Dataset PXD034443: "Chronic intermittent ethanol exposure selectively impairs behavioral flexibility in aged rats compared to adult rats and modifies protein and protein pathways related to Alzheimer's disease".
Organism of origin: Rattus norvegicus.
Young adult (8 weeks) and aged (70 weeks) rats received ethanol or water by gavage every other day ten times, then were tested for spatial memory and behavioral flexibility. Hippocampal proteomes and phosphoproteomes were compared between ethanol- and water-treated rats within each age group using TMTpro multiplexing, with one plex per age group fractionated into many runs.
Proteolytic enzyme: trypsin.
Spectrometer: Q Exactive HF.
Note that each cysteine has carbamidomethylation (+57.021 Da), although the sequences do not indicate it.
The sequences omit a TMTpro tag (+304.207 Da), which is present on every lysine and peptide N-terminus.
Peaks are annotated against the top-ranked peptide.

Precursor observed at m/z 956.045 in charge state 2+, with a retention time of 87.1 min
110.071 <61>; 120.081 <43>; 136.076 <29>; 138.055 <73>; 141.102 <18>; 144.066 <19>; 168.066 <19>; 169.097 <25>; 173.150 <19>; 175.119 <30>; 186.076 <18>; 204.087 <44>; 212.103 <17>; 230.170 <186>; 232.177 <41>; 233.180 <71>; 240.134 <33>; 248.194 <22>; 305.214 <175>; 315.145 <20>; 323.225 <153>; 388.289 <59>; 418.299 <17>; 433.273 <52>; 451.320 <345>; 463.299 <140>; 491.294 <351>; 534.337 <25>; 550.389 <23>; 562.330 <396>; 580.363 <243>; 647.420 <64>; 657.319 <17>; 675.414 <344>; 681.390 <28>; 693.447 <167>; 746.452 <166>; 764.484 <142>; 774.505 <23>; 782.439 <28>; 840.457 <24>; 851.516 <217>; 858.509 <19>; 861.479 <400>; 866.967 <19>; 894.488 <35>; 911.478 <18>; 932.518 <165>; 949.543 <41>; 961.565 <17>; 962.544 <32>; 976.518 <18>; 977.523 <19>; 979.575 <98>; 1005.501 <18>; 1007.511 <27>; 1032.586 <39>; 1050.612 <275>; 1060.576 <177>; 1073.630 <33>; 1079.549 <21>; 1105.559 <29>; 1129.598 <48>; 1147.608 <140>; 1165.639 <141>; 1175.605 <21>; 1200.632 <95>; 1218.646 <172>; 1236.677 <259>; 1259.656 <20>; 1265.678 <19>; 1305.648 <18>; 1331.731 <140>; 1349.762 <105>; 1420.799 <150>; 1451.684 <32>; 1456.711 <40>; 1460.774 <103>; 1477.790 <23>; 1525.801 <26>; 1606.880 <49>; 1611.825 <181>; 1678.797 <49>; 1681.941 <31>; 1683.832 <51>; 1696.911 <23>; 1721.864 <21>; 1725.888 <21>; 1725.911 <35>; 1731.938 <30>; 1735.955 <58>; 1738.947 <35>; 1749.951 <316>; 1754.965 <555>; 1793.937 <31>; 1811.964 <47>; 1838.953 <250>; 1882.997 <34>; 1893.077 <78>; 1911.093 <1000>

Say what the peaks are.
305.214 intact tag, 451.320 y1, 463.299 a1, 491.294 b1, 534.337 a2, 562.330 b2, 580.363 y2, 647.420 a3, 675.414 b3, 693.447 y3, 746.452 b4, 764.484 y4, 851.516 y5, 861.479 b5, 932.518 b6, 961.565 y6-H2O, 962.544 y6-NH3, 979.575 y6, 1032.586 a7, 1050.612 y7, 1060.576 b7, 1129.598 b8-H2O, 1147.608 b8, 1165.639 y8, 1200.632 b9-H2O, 1218.646 b9, 1236.677 y9, 1331.731 b10, 1349.762 y10, 1420.799 y11, 1460.774 b11, 1911.093 precursor

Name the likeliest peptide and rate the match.
WAIADAQSAIEK
How sure: 99%

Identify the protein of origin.
SOS Ras/Rho guanine nucleotide exchange factor 2 (Sos2, A0ABK0M1M3), residues 187 to 198 (other genes whose proteins hold it: 1).